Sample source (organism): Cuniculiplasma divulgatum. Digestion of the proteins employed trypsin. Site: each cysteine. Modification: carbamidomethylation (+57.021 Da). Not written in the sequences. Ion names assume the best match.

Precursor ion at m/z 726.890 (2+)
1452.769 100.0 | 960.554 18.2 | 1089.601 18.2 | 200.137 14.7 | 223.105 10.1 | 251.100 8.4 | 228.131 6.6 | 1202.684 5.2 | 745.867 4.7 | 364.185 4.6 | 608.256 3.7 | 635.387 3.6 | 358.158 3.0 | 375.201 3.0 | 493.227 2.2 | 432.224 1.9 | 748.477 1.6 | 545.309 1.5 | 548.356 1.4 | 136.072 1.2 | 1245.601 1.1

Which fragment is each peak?
y4: 548.36
y5 +S: 635.39
y6 +I: 748.48
y8 +DP: 960.55
y9 +E: 1089.60
y9^2+: 545.31
y10 +L: 1202.68
b2 +SY: 251.10
b3 +L: 364.19
b4 +E: 493.23
b5 +D: 608.26
a2: 223.11
precursor: 1452.77
int(LED): 358.16

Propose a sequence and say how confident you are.
- SYLEDPISFLIR [very high, 99%]

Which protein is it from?
2-oxoacid dehydrogenase multienzyme complex, dihydrolipoyl acyltransferase (E2) component (CSP5_0254, A0A1N5SJK6), residues 451 to 462; it is shared, with other genes numbering 1.

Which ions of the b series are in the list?
b2, b3, b4 and b5.